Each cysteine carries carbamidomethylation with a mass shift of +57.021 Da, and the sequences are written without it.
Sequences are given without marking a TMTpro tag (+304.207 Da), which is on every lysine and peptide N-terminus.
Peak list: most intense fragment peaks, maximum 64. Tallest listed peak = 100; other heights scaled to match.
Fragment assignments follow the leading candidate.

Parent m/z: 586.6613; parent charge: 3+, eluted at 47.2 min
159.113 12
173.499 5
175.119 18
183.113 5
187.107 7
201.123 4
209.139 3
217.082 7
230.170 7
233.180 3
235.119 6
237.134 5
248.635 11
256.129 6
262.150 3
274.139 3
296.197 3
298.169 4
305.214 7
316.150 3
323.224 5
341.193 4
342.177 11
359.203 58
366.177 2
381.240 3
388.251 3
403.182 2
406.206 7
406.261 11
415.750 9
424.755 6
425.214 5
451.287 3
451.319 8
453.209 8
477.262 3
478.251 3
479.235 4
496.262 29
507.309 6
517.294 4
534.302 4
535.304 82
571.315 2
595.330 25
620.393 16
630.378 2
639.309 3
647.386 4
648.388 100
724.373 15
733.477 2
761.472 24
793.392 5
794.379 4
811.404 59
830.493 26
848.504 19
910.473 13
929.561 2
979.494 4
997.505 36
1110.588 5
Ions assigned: 175.119: y1 +R | 262.150: y2 +S | 359.203: y3 +P | 496.262: y4 +H | 248.635: y4^2+ | 595.330: y5 +V | 298.169: y5^2+ | 724.373: y6 +E | 811.404: y7 +S | 406.206: y7^2+ | 910.473: y8 +V | 997.505: y9 +S | 1110.588: y10 +I | 406.261: b1 +T | 535.304: b2 +E | 648.388: b3 +L | 761.472: b4 +I | 848.504: b5 +S | 341.193: y3-H2O | 342.177: y3-NH3 | 478.251: y4-H2O | 479.235: y4-NH3 | 793.392: y7-H2O | 794.379: y7-NH3 | 979.494: y9-H2O | 517.294: b2-H2O | 630.378: b3-H2O | 830.493: b5-H2O | 929.561: b6-H2O | 507.309: a2 | 620.393: a3 | 733.477: a4 | 159.113: int SV-CO | 183.113: int IS-H2O | 187.107: int SV | 201.123: int IS | 209.139: int VH-CO | 217.082: int SE | 235.119: int HP | 237.134: int VH | 256.129: int SVS-H2O | 274.139: int SVS | 316.150: int VSE | 366.177: int EVH | 403.182: int SVSE | 453.209: int SEVH | 305.214: whole tag
Proposed peptide: TELISVSEVHPSR, confident, 99%
Error: -1.3 ppm; Backbone bonds with an ion: 12 of 12; Precursor neutral mass: 1756.962 Da; Residues whose order the peaks leave open: none

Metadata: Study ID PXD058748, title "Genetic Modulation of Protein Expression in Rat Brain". The sample was prepared from Rattus norvegicus. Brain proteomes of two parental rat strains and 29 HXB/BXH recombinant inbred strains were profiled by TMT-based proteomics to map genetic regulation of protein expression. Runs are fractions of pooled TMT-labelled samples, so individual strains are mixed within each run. Experimental condition: material: whole brain. The digest was prepared with trypsin. Fragment spectra were generated by HCD and measured on Orbitrap Fusion.